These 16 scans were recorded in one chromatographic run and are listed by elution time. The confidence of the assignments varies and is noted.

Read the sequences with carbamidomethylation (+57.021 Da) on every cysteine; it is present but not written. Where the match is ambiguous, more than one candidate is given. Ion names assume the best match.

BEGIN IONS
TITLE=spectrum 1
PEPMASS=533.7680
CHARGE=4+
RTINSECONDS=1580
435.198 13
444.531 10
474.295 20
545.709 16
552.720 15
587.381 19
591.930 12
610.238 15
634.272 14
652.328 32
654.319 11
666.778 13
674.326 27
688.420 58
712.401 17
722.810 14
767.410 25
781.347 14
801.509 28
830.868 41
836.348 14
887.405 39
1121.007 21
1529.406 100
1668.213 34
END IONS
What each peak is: y6 at 688.420; b16++ at 887.405; y7 at 801.509; y14++ at 767.410; y4 at 474.295; y5 at 587.381; b13++ at 722.810; b16+++ at 591.930; b12+++ at 444.531
Best candidate: LNM[Oxidation]SHGDHASHQITIDLVK
Conf.: good
PTMs: oxidation on M3; Molecular formula: C90H146N28O30S; Calculated mass: 2131.0480 Da; Precursor error: -2.4 ppm; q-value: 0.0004; Measured neutral mass: 2131.043 Da

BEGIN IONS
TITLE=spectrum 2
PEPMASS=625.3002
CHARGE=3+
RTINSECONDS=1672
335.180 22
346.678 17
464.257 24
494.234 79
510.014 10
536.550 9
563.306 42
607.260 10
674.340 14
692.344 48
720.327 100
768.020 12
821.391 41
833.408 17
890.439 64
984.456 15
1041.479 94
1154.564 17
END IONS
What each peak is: b6 at 720.327; y9 at 1041.479; b4 at 494.234; b8 at 890.439; y6 at 692.344; y5 at 563.306; y7 at 821.391; y6++ at 346.678; y10 at 1154.564; b7 at 833.408; y8 at 984.456; y6-H2O at 674.340
Best candidate: IHENPELGYEEVETSK
Conf.: good
PTMs: none; Molecular formula: C81H124N20O31; Calculated mass: 1872.8741 Da; Precursor error: +2.5 ppm; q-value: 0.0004; Measured neutral mass: 1872.879 Da

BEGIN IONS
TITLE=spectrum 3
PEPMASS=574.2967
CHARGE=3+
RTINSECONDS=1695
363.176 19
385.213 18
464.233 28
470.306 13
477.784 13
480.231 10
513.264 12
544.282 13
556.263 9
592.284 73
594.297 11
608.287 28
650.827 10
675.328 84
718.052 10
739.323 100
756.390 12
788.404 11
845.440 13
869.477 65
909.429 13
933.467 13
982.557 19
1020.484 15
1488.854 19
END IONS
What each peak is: y6 at 739.323; y6-CH4SO at 675.328; y5 at 592.284; b9 at 869.477; y4 at 464.233; b10 at 982.557; y3 at 363.176; b4 at 470.306; y8 at 909.429; internal PASSGI at 513.264; y7-CH4SO at 788.404
Best candidate: LKDLPASSGIM[Oxidation]QTMGR
Conf.: fair
Lower-ranked matches: LKDLPASSGIMQTM[Oxidation]GR [speculative]
Positional isomers that this scan does not fully resolve.
Measured neutral mass: 1719.868 Da

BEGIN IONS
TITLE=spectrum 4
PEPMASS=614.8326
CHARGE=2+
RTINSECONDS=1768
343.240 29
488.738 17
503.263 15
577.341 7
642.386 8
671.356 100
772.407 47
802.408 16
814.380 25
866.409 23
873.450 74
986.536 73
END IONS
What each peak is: y6 at 671.356; y8 at 873.450; y9 at 986.536; y7 at 772.407; y3 at 343.240; y4 at 503.263
Best candidate: LELTTPACPVK
Conf.: firm
PTMs: only the fixed ones; Molecular formula: C54H93N13O17S; Calculated mass: 1227.6533 Da; Precursor error: -2.2 ppm; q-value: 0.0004; Measured neutral mass: 1227.651 Da

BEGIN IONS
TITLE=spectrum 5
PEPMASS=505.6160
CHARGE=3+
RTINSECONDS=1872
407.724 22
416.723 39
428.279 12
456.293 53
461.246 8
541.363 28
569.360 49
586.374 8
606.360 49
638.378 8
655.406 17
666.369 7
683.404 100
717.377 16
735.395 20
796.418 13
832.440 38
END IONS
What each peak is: b5 at 683.404; b4 at 569.360; y8++ at 416.723; y8 at 832.440; a4 at 541.363; y8-H2O++ at 407.724; y7 at 735.395; a5 at 655.406; y7-H2O at 717.377; a3 at 428.279; b5-NH3 at 666.369
Best candidate: RLWINPETVTASK
Conf.: good
PTMs: none; Molecular formula: C68H111N19O20; Calculated mass: 1513.8253 Da; Precursor error: +0.6 ppm; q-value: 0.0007; Measured neutral mass: 1513.826 Da

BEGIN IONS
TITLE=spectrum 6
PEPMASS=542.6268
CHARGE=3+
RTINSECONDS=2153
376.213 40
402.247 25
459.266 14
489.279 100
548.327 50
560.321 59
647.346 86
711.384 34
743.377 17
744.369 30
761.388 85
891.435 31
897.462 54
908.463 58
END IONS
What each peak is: y4 at 489.279; y6 at 647.346; y7 at 761.388; y5 at 560.321; y8 at 908.463; y8-NH3 at 891.435; y7-NH3 at 744.369; y3 at 402.247; y7-H2O at 743.377
Best candidate: IYVLTQFNSASLNR
Conf.: good
PTMs: none; Molecular formula: C73H116N20O22; Calculated mass: 1624.8573 Da; Precursor error: +0.8 ppm; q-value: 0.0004; Measured neutral mass: 1624.859 Da

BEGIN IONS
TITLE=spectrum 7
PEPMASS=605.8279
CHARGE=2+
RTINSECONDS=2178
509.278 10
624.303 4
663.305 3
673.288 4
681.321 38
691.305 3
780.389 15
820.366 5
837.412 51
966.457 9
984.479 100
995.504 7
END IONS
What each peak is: y9 at 984.479; y8 at 837.412; y6 at 681.321; y7 at 780.389; y4 at 509.278; y5 at 624.303; y6-H2O at 663.305
Best candidate: LIFGVGDNTFK
Conf.: firm
PTMs: none; Molecular formula: C57H87N13O16; Calculated mass: 1209.6394 Da; Precursor error: +1.5 ppm; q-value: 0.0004; Measured neutral mass: 1209.641 Da

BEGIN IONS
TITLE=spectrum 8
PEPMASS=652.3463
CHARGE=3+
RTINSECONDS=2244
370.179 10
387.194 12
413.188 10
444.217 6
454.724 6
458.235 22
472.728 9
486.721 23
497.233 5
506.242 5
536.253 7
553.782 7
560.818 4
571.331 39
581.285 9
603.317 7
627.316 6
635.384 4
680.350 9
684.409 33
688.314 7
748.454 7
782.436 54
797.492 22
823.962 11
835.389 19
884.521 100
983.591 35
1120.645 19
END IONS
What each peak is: y8 at 884.521; y14++ at 782.436; y5 at 571.331; y9 at 983.591; y6 at 684.409; b8++ at 486.721; y7 at 797.492; y4 at 458.235; b7 at 835.389; y10 at 1120.645; y3 at 387.194; y3-NH3 at 370.179; internal PQFAH at 581.285; internal PQFAHV at 680.350; b9++ at 536.253; internal PM[Oxidation]PQFA at 688.314; b11-H2O++ at 627.316; y10++ at 560.818
Best candidate: FPM[Oxidation]PQFAHVSLILAPDR
Conf.: firm
PTMs: oxidation on M3; Molecular formula: C91H139N23O23S; Calculated mass: 1954.0135 Da; Precursor error: +1.8 ppm; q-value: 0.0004; Measured neutral mass: 1954.017 Da

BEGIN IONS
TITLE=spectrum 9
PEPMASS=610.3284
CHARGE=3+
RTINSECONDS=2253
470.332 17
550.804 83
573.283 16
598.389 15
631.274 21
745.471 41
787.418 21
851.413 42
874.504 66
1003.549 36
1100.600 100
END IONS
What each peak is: y9 at 1100.600; y9++ at 550.804; y7 at 874.504; y8 at 1003.549; internal PEEFQ at 631.274; y4 at 470.332; y5 at 598.389
Best candidate: GVLVESGSPEEFQLLPK
Conf.: good
PTMs: none; Molecular formula: C83H133N19O27; Calculated mass: 1827.9618 Da; Precursor error: +0.8 ppm; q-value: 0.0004; Measured neutral mass: 1827.963 Da

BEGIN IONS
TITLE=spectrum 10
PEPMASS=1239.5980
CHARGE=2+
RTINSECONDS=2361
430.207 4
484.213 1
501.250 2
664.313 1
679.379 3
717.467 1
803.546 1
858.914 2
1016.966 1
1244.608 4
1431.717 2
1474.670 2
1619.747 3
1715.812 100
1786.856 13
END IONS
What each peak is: y15 at 1715.812; y16 at 1786.856; y10 at 1244.608; internal PFNA at 430.207; y5 at 679.379
Best candidate: YVPFNAAPGSTESYSLDEIVYR
Conf.: tentative
Measured neutral mass: 2477.181 Da

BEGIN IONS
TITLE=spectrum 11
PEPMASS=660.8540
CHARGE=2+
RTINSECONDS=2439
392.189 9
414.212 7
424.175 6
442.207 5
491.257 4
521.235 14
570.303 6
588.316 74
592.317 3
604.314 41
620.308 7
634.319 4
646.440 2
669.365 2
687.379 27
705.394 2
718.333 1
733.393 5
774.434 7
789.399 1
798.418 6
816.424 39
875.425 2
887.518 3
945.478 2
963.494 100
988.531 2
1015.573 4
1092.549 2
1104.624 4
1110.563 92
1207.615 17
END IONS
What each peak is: y8 at 963.494; y9 at 1110.563; y5 at 588.316; y10++ at 604.314; y7 at 816.424; y6 at 687.379; y10 at 1207.615; internal PFFEV at 620.308; y7-H2O at 798.418; y5-H2O at 570.303; internal PTGW at 442.207; b6 at 733.393; y4 at 491.257; b5 at 634.319; y9-H2O at 1092.549; y8-H2O at 945.478; a6 at 705.394; y6-H2O at 669.365
Best candidate: LPFFEVPTGWK
Conf.: firm
PTMs: none; Molecular formula: C67H93N13O15; Calculated mass: 1319.6914 Da; Precursor error: +1.5 ppm; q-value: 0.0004; Measured neutral mass: 1319.693 Da

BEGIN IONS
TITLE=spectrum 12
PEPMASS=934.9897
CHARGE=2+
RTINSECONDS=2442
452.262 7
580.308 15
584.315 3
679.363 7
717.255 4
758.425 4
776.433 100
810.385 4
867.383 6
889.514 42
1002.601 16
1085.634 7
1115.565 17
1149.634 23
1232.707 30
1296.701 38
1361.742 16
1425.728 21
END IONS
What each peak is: y8 at 776.433; y9 at 889.514; y12 at 1296.701; y12-CH4SO at 1232.707; y11 at 1149.634; y10 at 1002.601; y13-CH4SO at 1361.742; y6 at 580.308; y11-CH4SO at 1085.634; b7 at 867.383; y8-H2O at 758.425
Best candidate: LAMQEFM[Oxidation]ILPVGAASFK
Conf.: good
PTMs: oxidation on M7; Molecular formula: C86H137N19O23S2; Calculated mass: 1867.9576 Da; Precursor error: +3.9 ppm; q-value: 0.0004; Measured neutral mass: 1867.965 Da

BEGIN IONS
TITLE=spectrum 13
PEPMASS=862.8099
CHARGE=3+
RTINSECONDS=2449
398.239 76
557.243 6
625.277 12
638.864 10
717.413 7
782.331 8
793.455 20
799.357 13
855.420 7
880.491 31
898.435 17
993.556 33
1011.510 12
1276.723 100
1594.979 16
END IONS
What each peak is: y13 at 1276.723; y4 at 398.239; y9 at 880.491; y8 at 793.455; b8 at 799.357; b10 at 1011.510; y13++ at 638.864; b8-NH3 at 782.331
Best candidate: GVDADQNVVLISVPSVLSPNLAPPGK
Conf.: good
PTMs: none; Molecular formula: C115H192N30O37; Calculated mass: 2585.4065 Da; Precursor error: +0.5 ppm; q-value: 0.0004; Measured neutral mass: 2585.408 Da

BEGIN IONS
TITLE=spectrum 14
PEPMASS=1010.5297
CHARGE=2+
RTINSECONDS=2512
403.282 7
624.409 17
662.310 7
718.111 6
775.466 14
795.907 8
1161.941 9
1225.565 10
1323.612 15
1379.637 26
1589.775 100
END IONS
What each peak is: y14 at 1589.775; y12 at 1379.637; y10 at 1225.565
Best candidate: FALVPLGPPLLAYCSNCK
Conf.: tentative
Measured neutral mass: 2019.045 Da

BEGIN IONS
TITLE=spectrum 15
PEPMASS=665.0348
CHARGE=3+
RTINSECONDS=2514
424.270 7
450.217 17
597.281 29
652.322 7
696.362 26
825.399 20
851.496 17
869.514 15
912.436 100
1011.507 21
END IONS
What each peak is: y8 at 912.436; y6 at 696.362; y9 at 1011.507; y7 at 825.399; b9-H2O at 851.496; y4 at 450.217; b9 at 869.514
Best candidate: VLQTITGVGLVSEVFSESK
Conf.: good
PTMs: none; Molecular formula: C89H149N21O30; Calculated mass: 1992.0779 Da; Precursor error: +2.3 ppm; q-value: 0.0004; Measured neutral mass: 1992.083 Da

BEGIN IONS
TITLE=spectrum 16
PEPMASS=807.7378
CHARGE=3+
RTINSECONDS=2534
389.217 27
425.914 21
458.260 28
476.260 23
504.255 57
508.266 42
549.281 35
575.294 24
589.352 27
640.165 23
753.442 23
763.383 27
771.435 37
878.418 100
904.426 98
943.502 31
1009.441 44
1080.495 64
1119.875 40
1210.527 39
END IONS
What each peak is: y8 at 878.418; y10 at 1080.495; y9 at 1009.441; b8 at 771.435; y5 at 549.281; y7 at 763.383; b8-H2O at 753.442
Best candidate: AVFPSVIGAVDGVEAMDVDVDSTK
Conf.: good
PTMs: none; Molecular formula: C105H169N25O38S; Calculated mass: 2420.1781 Da; Precursor error: +5.6 ppm; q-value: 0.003; Measured neutral mass: 2420.192 Da

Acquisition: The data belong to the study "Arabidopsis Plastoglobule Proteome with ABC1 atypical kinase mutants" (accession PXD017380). Organism(s): Arabidopsis thaliana. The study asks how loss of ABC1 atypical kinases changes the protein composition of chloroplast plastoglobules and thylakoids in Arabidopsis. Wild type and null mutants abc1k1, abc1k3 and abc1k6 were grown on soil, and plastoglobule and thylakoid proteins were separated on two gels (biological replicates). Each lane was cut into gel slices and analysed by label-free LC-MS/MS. Sample details: strain: Col-0; time: 2.5 weeks growth; medium: soil, 16 hour photoperiod. Digestion enzyme: trypsin. Run on Q Exactive.